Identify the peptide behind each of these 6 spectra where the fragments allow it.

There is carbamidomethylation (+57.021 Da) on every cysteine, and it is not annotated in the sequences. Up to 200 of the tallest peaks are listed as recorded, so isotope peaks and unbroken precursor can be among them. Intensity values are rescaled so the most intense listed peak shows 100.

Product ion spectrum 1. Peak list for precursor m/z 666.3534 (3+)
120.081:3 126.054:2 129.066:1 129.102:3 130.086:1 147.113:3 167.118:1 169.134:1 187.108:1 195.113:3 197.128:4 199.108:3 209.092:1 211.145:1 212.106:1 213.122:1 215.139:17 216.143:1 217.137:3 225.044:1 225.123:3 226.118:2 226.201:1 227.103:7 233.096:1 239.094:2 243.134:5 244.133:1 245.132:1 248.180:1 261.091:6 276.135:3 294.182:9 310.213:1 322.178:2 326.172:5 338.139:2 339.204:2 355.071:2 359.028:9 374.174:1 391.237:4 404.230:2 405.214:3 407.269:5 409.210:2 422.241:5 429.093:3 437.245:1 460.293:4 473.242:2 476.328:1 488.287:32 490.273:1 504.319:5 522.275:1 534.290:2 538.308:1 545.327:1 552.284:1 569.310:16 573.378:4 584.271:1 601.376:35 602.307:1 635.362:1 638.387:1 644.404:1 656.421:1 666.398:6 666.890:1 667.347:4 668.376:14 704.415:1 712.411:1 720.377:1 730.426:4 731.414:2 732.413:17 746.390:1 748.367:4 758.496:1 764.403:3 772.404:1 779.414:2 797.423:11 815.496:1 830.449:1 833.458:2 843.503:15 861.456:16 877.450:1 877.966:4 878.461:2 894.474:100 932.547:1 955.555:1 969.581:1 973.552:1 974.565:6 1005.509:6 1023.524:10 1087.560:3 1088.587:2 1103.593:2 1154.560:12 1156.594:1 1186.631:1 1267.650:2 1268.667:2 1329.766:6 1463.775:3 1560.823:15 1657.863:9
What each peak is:
147.113: y1
294.182: y2
422.241: y3
569.310: y4
668.376: y5
797.423: y6
894.474: y7
1023.524: y8
1154.560: y9
1267.650: y10
1463.775: y12
1560.823: y13
1657.863: y14
877.966: y15 2+
243.134: b2
437.245: b4
534.290: b5
730.426: b7
843.503: b8
1103.593: b10
129.102: y1-H2O
130.086: y1-NH3
404.230: y3-H2O
405.214: y3-NH3
552.284: y4-NH3
779.414: y6-H2O
877.450: y7-NH3
1005.509: y8-H2O
772.404: y13-NH3 2+
225.123: b2-H2O
322.178: b3-H2O
712.411: b7-H2O
215.139: a2
167.118: internal-PP-CO
169.134: internal-PV-CO
195.113: internal-PP
197.128: internal-PV
199.108: internal-EP-CO
209.092: internal-EP-H2O
211.145: internal-LP
217.137: internal-IM-CO
227.103: internal-EP
233.096: internal-ME-CO
245.132: internal-IM
261.091: internal-ME
276.135: internal-FQ
310.213: internal-PVI
326.172: internal-PEV
374.174: internal-IME
391.237: internal-PPPV
407.269: internal-PPVI
473.242: internal-VIME
488.287: internal-PPPPV
504.319: internal-PPPVI
522.275: internal-VFQF
538.308: internal-PPVIM
601.376: internal-PPPPVI
635.362: internal-PPPVIM
667.347: internal-PPVIME
748.367: internal-PEVFQF
120.081: F immonium
216.143: a2 isotope
878.461: y15 2+ isotope
Putative IDs:
* ELPPPPVIMEPEVFQFK (confidence 99%)
Share of listed intensity explained: 78%; Protein's organism: Trichoplusia ni; Order taken from the database: E1-L2, P6-V7

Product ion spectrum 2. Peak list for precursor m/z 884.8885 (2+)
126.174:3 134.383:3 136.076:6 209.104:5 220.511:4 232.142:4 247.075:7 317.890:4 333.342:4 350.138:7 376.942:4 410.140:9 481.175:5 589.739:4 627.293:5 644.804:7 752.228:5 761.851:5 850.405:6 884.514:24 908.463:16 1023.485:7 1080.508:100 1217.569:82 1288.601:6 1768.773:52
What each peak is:
232.142: y2
908.463: y8
1023.485: y9
1080.508: y10
1217.569: y11
1288.601: y12
644.804: y12 2+
761.851: y14 2+
247.075: b2
410.140: b3
481.175: b4
1768.773: precursor
209.104: internal-AH
350.138: internal-DYA
136.076: Y immonium
Putative IDs:
* MDYAAHGDFNSSQLGR (confidence 99%)
Share of listed intensity explained: 83%; Protein's organism: Trichoplusia ni; Order taken from the database: M1-D2, F9-L14, G15-R16

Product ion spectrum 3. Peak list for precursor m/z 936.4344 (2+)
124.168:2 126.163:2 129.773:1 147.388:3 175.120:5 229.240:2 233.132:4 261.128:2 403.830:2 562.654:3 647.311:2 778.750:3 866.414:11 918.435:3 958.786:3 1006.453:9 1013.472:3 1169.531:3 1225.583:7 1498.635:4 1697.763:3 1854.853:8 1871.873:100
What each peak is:
175.120: y1
647.311: y6
1006.453: y9
866.414: b8
1013.472: b9
1225.583: b11
1697.763: b16
1871.873: precursor
Putative IDs:
* RGGYAFVDFPDQSAADR (confidence 90%)
Share of listed intensity explained: 76%; Protein's organism: Spodoptera frugiperda; Order taken from the database: R1-D8, P10-D11, Q12-D16

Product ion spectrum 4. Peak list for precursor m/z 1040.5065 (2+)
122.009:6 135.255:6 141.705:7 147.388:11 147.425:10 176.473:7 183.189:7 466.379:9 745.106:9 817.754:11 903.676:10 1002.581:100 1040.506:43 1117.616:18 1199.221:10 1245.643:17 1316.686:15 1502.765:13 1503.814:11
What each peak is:
1002.581: y8
1117.616: y9
1245.643: y10
1316.686: y11
1502.765: y13
1040.506: precursor 2+
Putative IDs:
* GQQTYDAAQDPVLNEFKR (confidence 90%)
Share of listed intensity explained: 65%; Protein's organism: Trichoplusia ni; Order taken from the database: G1-Y5, D6-A7, P11-R18

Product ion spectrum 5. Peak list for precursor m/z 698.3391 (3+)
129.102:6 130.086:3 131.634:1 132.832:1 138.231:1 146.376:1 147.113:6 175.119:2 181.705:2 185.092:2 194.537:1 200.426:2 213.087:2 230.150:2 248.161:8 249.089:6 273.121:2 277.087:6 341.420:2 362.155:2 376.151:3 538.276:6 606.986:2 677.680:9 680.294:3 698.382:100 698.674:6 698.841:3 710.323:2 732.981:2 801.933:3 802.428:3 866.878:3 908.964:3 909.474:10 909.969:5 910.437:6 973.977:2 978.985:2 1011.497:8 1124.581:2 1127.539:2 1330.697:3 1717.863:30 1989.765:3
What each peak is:
147.113: y1
248.161: y2
1330.697: y11
801.933: y14 2+
1717.863: y15
908.964: y16 2+
277.087: b2
376.151: b3
866.878: b15 2+
129.102: y1-H2O
130.086: y1-NH3
230.150: y2-H2O
213.087: b2-CH4SO
249.089: a2
802.428: y14 2+ isotope
Putative IDs:
* M(+15.99)EVDSGKGEGFRPYYITK (confidence 90%)
Share of listed intensity explained: 31%; Order taken from the database: M1-E2, S5-K7, G8-Y15

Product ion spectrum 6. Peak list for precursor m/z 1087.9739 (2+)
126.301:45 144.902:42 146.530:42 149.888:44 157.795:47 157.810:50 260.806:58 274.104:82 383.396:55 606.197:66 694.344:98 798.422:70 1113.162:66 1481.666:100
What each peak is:
694.344: y6
1481.666: y13
274.104: b3
Putative IDs:
* ASDAFSDGPEDEFIGFDEVK (confidence 60%)

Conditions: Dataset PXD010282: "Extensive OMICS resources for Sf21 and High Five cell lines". The study covers Spodoptera frugiperda and Trichoplusia ni. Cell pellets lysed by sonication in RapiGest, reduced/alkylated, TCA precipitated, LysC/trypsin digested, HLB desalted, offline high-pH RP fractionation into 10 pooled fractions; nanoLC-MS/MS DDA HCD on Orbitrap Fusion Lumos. Proteolysis was carried out with trypsin. Charge deconvolution was applied to those fragments whose charge was readable.